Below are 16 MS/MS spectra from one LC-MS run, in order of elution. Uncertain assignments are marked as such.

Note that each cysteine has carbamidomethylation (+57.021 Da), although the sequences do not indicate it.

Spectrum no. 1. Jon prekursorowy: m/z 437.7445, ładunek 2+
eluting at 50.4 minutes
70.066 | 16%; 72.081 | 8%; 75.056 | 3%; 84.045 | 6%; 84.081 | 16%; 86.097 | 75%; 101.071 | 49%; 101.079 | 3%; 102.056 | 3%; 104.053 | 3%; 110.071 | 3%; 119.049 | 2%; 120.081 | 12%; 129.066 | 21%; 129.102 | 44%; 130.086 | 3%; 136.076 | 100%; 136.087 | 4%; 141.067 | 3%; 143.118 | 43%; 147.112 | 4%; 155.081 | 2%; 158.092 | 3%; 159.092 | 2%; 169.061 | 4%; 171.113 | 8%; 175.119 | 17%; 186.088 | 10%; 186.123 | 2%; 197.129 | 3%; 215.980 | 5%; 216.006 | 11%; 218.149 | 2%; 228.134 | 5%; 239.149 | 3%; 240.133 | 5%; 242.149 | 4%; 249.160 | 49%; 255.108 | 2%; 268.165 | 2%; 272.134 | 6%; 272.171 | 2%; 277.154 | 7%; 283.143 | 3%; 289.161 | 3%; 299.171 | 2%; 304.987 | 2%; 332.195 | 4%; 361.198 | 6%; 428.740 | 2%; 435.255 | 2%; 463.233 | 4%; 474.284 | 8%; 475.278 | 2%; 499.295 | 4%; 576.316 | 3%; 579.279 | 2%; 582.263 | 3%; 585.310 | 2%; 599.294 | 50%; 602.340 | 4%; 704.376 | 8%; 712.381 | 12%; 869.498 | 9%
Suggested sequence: GLGALMNAK [probable]
PTMs: none
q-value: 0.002
Order not shown by the fragments: G1-L2
Explained peaks: {"imm(L/I)": 86.10, "y1-18": 129.10, "a2": 143.12, "imm(K-17)": 84.08, "y7": 704.38, "b2": 171.11, "b3": 228.13, "y3": 332.20, "y4": 463.23, "int. LGA": 242.15, "y1": 147.11, "imm(M)": 104.05, "y1-17": 130.09, "y5": 576.32, "y2": 218.15, "p-18^2+": 428.74, "b4": 299.17}

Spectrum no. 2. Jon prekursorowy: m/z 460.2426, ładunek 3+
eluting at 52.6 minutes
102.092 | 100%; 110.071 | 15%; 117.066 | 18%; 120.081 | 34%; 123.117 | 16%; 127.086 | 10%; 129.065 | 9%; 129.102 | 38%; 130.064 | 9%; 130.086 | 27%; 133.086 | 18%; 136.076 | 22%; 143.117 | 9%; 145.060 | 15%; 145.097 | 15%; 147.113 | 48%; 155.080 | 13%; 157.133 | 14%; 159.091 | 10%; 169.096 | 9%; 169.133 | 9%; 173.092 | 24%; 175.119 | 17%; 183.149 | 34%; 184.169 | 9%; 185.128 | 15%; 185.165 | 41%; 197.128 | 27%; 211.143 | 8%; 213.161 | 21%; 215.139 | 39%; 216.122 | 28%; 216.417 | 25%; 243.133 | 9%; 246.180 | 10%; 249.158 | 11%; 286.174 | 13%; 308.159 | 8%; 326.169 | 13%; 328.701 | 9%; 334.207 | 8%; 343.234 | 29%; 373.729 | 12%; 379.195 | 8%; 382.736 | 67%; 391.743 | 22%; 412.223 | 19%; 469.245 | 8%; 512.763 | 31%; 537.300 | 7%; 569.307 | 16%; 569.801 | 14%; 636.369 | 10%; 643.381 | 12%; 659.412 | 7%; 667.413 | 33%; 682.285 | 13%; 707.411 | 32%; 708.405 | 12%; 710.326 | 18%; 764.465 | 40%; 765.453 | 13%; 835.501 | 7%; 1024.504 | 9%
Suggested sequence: SGPLSGDHWVPVK [secure]
PTMs: none
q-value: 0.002
Order not shown by the fragments: S1-G2, G6-D7, H8-V10
Explained peaks: {"y1": 147.11, "y1-18": 129.10, "y9^2+": 512.76, "y3": 343.23, "y1-17": 130.09, "y11^3+": 412.22, "a2": 117.07, "y10^2+": 569.31, "imm(H)": 110.07, "b2": 145.06, "y6": 765.45, "imm(W)": 159.09, "y2": 246.18, "y9": 1024.50, "y8^2+": 469.25}

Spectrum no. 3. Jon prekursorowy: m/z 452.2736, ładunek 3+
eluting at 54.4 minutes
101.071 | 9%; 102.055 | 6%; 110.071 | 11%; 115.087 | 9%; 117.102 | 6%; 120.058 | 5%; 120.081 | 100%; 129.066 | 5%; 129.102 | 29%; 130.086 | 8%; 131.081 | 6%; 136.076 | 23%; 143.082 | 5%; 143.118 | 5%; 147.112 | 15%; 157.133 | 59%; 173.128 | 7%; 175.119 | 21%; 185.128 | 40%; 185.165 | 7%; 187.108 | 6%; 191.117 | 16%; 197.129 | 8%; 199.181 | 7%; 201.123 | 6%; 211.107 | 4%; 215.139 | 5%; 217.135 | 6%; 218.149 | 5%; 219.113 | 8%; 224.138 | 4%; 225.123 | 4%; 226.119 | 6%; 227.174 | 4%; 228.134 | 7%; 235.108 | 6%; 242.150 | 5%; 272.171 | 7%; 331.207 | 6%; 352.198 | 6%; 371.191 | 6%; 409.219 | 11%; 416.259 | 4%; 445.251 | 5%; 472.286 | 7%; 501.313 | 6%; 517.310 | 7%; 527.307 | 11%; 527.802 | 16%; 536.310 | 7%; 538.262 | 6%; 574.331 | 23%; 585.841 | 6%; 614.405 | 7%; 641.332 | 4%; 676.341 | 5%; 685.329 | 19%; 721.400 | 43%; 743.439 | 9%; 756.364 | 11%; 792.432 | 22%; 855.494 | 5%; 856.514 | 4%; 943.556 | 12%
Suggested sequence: ALVQSIELSK(me)PR [probable]
PTMs: methylation on K10
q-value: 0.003
Order not shown by the fragments: A1-L2, E7-L8, S9-K10
Explained peaks: {"a2": 157.13, "b2": 185.13, "y1": 175.12, "y9-17^2+": 527.80, "y8": 943.56, "y9-18^2+": 527.31, "y6": 743.44, "imm(Q)": 101.07, "y9^2+": 536.31, "y8^2+": 472.29, "y2": 272.17, "imm(E)": 102.06, "y4": 501.31, "y10^2+": 585.84, "y7": 856.51}

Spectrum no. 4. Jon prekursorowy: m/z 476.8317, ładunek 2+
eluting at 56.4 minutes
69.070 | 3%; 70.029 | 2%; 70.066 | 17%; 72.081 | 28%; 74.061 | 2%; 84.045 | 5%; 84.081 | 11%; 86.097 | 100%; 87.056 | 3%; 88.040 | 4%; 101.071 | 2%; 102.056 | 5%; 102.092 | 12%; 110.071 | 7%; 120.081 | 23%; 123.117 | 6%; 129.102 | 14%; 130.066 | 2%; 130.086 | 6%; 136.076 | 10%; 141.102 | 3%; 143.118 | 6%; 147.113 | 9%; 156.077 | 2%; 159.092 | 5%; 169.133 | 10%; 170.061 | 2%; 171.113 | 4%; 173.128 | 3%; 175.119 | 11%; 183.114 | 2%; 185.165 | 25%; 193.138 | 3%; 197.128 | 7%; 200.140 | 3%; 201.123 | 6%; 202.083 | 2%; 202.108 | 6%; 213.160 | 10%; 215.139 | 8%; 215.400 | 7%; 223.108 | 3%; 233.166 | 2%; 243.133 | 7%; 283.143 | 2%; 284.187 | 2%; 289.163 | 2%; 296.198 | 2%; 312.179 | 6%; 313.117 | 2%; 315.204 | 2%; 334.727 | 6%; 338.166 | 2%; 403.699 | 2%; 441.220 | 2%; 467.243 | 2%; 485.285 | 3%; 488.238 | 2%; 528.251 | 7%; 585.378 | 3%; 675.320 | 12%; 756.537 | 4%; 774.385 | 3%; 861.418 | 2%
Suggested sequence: no confident match

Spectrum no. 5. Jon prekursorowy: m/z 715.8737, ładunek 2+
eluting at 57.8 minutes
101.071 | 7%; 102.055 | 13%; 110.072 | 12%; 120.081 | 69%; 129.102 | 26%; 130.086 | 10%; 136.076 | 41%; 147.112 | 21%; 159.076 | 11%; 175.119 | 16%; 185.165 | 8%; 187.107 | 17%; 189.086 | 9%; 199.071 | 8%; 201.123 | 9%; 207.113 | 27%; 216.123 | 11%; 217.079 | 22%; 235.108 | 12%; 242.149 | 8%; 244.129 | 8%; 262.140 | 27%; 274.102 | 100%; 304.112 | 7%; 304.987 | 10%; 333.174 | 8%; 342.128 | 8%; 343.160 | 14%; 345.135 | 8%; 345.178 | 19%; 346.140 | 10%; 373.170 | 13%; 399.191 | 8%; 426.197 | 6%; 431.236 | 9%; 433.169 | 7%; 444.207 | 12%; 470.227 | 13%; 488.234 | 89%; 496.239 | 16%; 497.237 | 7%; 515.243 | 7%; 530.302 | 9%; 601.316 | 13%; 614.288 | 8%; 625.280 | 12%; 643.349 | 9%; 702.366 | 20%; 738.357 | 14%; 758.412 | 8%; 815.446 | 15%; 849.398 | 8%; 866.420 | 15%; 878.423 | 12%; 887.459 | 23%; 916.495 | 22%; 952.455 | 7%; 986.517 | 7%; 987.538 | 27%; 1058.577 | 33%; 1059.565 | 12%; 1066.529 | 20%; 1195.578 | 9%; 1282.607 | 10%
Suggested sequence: unidentified

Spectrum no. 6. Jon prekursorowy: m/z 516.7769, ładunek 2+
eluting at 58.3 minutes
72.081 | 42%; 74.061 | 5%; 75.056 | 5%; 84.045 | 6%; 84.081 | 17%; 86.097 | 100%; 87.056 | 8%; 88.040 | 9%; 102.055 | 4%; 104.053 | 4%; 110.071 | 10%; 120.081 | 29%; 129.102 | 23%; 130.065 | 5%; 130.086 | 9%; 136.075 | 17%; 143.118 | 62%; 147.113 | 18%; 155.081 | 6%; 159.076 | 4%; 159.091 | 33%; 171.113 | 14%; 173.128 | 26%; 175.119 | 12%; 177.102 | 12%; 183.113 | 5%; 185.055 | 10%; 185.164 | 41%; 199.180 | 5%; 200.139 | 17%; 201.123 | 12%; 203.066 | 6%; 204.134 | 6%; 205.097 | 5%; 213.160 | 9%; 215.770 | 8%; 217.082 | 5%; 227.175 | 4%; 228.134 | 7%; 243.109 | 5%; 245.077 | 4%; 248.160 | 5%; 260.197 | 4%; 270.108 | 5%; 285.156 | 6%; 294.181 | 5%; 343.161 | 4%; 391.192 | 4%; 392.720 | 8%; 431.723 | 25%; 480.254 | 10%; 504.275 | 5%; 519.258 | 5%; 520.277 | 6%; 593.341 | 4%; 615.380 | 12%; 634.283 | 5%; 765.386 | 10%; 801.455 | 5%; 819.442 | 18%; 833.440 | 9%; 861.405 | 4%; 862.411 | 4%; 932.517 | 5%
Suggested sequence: LGPGDIAFSR [favoured]
Explained peaks: {"imm(L/I)": 86.10, "a2": 143.12, "imm(F)": 120.08, "y8^2+": 431.72, "b2": 171.11, "y1": 175.12, "y4": 480.25, "y7": 765.39, "imm(D)": 88.04, "int. PGD": 270.11, "y5": 593.34}

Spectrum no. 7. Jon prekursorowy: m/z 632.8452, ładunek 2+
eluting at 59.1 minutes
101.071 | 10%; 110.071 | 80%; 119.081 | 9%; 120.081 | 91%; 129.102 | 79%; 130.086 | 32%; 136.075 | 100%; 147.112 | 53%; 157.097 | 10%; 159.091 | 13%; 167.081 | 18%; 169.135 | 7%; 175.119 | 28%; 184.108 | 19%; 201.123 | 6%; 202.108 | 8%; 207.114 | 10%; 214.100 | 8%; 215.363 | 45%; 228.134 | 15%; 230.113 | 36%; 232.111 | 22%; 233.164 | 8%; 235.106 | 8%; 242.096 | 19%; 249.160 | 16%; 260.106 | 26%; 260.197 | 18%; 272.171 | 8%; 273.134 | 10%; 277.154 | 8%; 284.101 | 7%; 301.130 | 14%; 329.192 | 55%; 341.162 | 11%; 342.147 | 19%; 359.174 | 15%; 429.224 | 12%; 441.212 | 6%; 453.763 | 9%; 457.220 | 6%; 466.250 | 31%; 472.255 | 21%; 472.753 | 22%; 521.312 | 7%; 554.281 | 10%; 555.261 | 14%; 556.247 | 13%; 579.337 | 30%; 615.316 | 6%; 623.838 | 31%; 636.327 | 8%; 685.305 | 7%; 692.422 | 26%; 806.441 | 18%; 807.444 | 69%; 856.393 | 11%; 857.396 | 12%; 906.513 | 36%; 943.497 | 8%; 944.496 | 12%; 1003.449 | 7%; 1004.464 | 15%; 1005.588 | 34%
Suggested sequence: no reliable match

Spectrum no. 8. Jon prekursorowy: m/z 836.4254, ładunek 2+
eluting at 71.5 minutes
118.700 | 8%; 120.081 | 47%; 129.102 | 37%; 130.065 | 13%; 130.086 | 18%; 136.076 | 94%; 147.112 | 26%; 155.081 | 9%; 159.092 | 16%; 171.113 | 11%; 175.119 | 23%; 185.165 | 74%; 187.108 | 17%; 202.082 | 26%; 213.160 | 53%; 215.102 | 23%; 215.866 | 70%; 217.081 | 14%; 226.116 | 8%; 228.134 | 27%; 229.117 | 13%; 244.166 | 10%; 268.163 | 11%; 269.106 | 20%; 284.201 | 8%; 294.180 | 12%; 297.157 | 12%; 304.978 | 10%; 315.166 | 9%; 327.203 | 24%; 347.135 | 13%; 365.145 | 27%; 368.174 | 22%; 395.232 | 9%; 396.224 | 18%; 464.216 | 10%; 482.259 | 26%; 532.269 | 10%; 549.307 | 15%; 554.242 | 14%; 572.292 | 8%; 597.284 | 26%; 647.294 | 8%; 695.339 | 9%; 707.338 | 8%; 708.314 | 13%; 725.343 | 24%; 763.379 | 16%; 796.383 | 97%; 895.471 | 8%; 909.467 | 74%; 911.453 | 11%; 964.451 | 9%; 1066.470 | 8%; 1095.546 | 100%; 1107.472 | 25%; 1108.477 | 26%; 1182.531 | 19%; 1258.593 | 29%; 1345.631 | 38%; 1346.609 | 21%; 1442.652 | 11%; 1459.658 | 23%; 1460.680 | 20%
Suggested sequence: unidentified

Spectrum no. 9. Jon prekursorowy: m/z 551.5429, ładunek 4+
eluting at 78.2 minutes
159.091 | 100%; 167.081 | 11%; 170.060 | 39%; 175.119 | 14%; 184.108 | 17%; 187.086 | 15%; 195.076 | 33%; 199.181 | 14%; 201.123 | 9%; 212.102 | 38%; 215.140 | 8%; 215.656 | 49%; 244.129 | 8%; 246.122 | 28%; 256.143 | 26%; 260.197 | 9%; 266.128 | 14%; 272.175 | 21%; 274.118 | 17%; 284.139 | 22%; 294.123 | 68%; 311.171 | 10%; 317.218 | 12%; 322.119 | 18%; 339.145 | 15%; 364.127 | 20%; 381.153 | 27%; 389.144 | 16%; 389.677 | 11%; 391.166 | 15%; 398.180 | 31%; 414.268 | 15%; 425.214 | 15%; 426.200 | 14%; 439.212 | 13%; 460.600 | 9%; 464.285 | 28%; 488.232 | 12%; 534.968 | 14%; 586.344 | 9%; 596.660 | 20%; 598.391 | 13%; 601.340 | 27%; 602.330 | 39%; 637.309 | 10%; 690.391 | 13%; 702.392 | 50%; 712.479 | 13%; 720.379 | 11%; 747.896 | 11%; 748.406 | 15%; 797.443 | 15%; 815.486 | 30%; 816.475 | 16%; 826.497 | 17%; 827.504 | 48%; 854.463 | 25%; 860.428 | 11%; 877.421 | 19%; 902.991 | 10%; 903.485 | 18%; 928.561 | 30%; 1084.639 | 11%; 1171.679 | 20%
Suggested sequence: NPWPNVDAHSGVLLTHFGLK via the M+1 peak [secure]
PTMs: none
Order not shown by the fragments: N1-P2, A8-H9, G11-V12, L19-K20
Explained peaks: {"imm(W)": 159.09, "y6": 702.39, "y17^3+": 602.33, "b2": 212.10, "b2-17": 195.08, "b3": 398.18, "y8": 928.56, "y7": 815.49, "y4": 464.29, "y5": 601.34, "b3-17": 381.15, "int. PW-28": 256.14, "y16^2+": 854.46, "int. PW": 284.14, "y11": 1171.68, "y17^2+ iso1": 903.49, "a2": 184.11, "y15^2+": 797.44, "int. PNVD": 426.20, "y13^2+": 690.39, "y3": 317.22, "y14^2+": 747.90, "y10": 1084.64, "int. PNV": 311.17, "y17^2+": 902.99, "y2": 260.20, "y5^3+": 201.12, "y11^2+": 586.34, "y13^3+": 460.60, "int. LT": 215.14, "int. SGV": 244.13}

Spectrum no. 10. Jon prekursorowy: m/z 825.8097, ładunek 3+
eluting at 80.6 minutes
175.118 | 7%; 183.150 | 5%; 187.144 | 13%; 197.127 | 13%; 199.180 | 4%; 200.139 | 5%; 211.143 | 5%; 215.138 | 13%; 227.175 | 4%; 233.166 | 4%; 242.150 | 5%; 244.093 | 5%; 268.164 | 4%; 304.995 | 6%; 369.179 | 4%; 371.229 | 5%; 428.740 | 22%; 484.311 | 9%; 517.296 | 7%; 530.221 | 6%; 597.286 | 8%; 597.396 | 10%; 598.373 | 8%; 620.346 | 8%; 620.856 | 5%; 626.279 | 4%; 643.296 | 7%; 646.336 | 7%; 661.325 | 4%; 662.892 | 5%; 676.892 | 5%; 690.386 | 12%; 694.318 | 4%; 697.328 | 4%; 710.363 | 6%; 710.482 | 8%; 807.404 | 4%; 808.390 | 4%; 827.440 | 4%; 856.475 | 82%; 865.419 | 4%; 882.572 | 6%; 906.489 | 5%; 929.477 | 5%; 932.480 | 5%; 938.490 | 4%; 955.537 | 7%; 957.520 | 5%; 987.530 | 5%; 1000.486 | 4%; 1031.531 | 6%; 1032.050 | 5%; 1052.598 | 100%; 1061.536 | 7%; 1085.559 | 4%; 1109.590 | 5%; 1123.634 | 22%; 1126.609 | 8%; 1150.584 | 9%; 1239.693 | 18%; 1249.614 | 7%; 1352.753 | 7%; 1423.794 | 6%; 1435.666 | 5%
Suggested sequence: none found

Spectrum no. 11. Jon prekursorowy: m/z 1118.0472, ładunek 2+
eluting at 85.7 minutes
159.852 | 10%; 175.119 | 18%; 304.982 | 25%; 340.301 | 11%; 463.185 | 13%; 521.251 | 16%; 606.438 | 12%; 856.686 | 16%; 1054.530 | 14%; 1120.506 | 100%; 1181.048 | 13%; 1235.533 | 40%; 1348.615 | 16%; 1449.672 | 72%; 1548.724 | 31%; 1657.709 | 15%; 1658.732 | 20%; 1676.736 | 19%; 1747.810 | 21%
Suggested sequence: VGVTMAQVTIDPEMLESCVR [probable]
PTMs: only the fixed ones
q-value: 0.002
Order not shown by the fragments: V1-M5, A6-Q7, P12-E16, S17-V19
Explained peaks: {"y9": 1120.51, "y12": 1449.67, "y10": 1235.53, "y13": 1548.72, "y15": 1747.81, "y1": 175.12, "y11": 1348.62, "y4": 521.25}

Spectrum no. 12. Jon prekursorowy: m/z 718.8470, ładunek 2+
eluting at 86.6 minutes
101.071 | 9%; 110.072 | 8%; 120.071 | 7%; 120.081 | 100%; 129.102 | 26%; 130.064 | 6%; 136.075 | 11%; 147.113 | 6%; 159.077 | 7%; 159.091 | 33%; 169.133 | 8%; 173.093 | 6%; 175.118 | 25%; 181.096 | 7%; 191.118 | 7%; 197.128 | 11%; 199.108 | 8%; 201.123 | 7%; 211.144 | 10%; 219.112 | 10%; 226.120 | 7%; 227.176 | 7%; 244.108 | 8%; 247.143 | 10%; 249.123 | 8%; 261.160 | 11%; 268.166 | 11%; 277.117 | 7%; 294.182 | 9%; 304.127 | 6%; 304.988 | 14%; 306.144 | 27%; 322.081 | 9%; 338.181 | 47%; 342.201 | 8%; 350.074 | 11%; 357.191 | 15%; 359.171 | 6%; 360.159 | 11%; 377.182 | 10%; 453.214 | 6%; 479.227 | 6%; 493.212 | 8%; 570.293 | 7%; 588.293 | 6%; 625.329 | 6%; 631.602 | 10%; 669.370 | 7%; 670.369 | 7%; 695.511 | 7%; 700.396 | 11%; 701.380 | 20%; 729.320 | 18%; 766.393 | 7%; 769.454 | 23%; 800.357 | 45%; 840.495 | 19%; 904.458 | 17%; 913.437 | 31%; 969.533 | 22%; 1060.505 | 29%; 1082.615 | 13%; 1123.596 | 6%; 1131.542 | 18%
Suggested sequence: unknown

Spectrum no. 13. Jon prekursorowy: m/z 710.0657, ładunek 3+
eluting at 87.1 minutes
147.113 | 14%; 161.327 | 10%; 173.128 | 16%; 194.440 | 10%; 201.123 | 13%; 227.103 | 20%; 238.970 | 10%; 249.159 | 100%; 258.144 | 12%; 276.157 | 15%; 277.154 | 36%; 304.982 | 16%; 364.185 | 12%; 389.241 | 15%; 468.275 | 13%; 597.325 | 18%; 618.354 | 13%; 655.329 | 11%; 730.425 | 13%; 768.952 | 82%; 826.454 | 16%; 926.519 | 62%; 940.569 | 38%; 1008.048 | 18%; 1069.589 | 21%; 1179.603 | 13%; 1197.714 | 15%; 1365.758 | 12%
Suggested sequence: LYSLDPELKEPLVE(me)VIEK [probable]
PTMs: methylation on E14
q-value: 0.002
Order not shown by the fragments: P6-L8, K9-E10, P11-L12, V13-V15
Explained peaks: {"a2": 249.16, "y13^2+": 768.95, "y16^2+": 926.52, "y8": 940.57, "b2": 277.15, "int. PE": 227.10, "y17^2+": 1008.05, "int. PELKE": 597.33, "int. SL-28": 173.13, "y14^2+": 826.45, "y2": 276.16, "y10": 1197.71, "y3": 389.24, "y1": 147.11, "int. SL": 201.12, "y6": 730.43, "y2-18": 258.14, "b3": 364.19}

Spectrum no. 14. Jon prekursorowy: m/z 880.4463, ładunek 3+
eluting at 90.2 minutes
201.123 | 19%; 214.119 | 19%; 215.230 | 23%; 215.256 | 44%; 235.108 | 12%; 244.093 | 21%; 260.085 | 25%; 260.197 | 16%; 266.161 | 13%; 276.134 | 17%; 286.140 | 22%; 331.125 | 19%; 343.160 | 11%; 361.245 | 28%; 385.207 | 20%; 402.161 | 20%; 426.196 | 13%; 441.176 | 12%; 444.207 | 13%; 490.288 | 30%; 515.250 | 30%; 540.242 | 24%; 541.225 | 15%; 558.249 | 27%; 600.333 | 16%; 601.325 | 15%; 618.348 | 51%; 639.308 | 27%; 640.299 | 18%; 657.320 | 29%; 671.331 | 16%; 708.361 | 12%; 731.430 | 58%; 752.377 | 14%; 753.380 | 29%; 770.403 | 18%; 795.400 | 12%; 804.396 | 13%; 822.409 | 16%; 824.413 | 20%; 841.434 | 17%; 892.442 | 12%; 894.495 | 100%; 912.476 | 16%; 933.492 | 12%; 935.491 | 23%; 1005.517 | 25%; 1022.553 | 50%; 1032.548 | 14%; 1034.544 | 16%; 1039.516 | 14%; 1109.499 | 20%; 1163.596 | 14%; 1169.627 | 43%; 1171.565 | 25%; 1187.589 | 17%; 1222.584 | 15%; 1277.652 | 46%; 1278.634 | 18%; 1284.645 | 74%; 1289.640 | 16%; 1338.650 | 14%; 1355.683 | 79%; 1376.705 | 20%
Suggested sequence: unidentified

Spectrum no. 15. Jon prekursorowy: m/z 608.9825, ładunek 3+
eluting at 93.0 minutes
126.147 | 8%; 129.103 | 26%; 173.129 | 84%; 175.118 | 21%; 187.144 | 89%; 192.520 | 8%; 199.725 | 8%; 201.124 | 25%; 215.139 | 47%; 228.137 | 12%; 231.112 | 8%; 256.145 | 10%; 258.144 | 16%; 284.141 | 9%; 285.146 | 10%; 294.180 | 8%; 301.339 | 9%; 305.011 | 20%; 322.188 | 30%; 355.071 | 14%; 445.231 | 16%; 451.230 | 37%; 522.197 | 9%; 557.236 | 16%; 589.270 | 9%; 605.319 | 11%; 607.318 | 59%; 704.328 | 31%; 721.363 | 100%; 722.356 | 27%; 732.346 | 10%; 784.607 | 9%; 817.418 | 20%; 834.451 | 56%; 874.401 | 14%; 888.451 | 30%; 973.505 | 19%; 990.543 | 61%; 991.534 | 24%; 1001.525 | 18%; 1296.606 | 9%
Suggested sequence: TVGMGEFIGVLNGVEFR [secure]
PTMs: none
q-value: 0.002
Order not shown by the fragments: T1-V2, M4-I8, G9-V10, G13-V14
Explained peaks: {"y6": 721.36, "a2": 173.13, "y9": 990.54, "y5": 607.32, "y7": 834.45, "y3": 451.23, "y6-17": 704.33, "y2": 322.19, "b2": 201.12, "y1": 175.12, "y7-17": 817.42, "y9-17": 973.51, "b3": 258.14, "b6-18": 557.24, "b9-18": 874.40, "int. LN": 228.14}

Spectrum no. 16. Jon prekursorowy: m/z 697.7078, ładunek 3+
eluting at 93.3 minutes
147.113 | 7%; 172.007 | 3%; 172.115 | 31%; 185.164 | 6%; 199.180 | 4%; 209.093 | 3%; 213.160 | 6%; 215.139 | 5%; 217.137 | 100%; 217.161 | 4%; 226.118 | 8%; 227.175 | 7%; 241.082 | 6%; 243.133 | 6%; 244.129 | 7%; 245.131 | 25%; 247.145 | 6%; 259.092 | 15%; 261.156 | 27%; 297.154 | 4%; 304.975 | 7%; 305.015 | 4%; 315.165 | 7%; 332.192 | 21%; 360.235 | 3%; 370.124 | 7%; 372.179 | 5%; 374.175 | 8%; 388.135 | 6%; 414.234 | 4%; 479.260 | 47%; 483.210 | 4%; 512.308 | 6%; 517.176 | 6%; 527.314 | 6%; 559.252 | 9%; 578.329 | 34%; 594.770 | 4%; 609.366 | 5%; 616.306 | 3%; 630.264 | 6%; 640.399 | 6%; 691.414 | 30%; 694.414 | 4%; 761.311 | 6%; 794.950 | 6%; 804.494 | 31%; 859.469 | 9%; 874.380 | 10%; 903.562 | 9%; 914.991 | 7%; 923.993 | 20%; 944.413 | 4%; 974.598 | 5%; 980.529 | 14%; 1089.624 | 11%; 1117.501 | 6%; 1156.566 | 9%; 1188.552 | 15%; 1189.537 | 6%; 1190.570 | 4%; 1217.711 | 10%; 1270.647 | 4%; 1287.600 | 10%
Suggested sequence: unknown

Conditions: Proteins were proteolysed with trypsin. Acquisition details: instrument Q Exactive HF-X, fragmentation HCD.